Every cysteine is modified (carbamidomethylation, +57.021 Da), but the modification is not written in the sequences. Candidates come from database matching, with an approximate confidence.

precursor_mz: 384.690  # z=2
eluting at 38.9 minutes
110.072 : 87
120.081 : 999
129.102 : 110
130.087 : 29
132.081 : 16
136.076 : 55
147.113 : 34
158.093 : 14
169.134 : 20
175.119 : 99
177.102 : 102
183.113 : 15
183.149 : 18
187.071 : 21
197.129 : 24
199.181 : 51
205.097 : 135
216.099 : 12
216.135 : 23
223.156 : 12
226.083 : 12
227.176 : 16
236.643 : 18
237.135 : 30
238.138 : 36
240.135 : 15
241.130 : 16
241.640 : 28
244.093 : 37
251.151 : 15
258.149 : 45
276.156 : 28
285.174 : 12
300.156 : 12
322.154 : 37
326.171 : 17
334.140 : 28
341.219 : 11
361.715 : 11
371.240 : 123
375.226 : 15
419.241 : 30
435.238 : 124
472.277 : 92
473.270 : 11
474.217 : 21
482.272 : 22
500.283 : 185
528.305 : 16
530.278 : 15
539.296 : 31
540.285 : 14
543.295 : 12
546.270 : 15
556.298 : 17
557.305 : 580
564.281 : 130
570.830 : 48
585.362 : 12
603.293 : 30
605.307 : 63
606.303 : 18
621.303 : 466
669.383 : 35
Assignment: FGELM[Oxidation]R
Match probability: 0.99
Monoisotopic mass: 767.3636 Da
Matched intensity: 70%
Bond coverage: 5 of 5
From protein: Ubiquitin carboxyl-terminal hydrolase 39 (USP39, Q53GS9)
Taxon: Homo sapiens
Residues whose order the peaks leave open: none
Peak assignments:
110.072 : 87 unknown
120.081 : 999 immonium F
129.102 : 110 unknown
130.087 : 29 unknown
132.081 : 16 unknown
136.076 : 55 unknown
147.113 : 34 unknown
158.093 : 14 y1-NH3
169.134 : 20 unknown
175.119 : 99 y1
177.102 : 102 a2
183.113 : 15 unknown
183.149 : 18 unknown
187.071 : 21 int. GE
197.129 : 24 unknown
199.181 : 51 unknown
205.097 : 135 b2
216.099 : 12 unknown
216.135 : 23 unknown
223.156 : 12 unknown
226.083 : 12 unknown
227.176 : 16 unknown
236.643 : 18 unknown
237.135 : 30 unknown
238.138 : 36 unknown
240.135 : 15 unknown
241.130 : 16 unknown
241.640 : 28 unknown
244.093 : 37 unknown
251.151 : 15 unknown
258.149 : 45 unknown
276.156 : 28 unknown
285.174 : 12 unknown
300.156 : 12 int. GEL
322.154 : 37 y2
326.171 : 17 unknown
334.140 : 28 b3
341.219 : 11 unknown
361.715 : 11 unknown
371.240 : 123 y3-CH4SO
375.226 : 15 unknown
419.241 : 30 unknown
435.238 : 124 y3
472.277 : 92 unknown
473.270 : 11 unknown
474.217 : 21 unknown
482.272 : 22 unknown
500.283 : 185 y4-CH4SO
528.305 : 16 unknown
530.278 : 15 unknown
539.296 : 31 unknown
540.285 : 14 unknown
543.295 : 12 unknown
546.270 : 15 y4-H2O
556.298 : 17 unknown
557.305 : 580 y5-CH4SO
564.281 : 130 y4
570.830 : 48 unknown
585.362 : 12 unknown
603.293 : 30 y5-H2O
605.307 : 63 unknown
606.303 : 18 unknown
621.303 : 466 y5
669.383 : 35 unknown

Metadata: The sample material stems from Homo sapiens. The protease used was trypsin. Fragmented by HCD.